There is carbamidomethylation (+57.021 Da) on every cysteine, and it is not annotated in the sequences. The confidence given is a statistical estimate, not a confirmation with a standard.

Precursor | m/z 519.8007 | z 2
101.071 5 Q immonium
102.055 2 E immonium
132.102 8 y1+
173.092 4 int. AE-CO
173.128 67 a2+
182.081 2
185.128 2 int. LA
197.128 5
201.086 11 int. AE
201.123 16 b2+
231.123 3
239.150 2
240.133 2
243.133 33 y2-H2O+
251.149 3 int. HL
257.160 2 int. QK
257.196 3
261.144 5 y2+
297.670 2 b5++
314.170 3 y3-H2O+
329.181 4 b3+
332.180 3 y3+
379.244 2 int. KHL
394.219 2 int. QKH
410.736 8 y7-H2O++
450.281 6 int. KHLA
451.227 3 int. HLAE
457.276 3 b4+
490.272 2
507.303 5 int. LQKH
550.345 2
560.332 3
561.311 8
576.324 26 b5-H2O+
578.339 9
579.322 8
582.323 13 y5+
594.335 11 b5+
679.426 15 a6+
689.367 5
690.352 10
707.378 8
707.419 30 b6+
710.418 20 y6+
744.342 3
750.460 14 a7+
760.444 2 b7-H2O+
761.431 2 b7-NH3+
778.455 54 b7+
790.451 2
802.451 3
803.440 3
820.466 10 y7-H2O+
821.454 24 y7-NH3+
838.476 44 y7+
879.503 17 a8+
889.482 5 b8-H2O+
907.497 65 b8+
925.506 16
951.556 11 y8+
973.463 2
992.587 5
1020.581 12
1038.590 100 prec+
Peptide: SLQKHLAEL
Certainty: 99%
Modifications: none
Formula: C46H79N13O14
Calculated mass: 1037.5869 Da
Explained intensity: 85%
From protein: Prosaposin (PSAP, P07602)
Position in protein: 140-148
Precursor neutral mass: 1037.587 Da

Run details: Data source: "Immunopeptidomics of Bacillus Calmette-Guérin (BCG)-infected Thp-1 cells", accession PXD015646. Sample conditions: organism: Homo sapiens infected with Mycobacterium bovis BCG; strain: THP-1; material: macrophage-like cells (PMA-differentiated); treatment: infection with BCG-GFP; extract: HLA class I-bound peptides (W6/32 immunoprecipitation); fraction: pooled odd HPLC fractions. A protease was not used on the sample before the peptides were measured. Recorded on Orbitrap Fusion Lumos.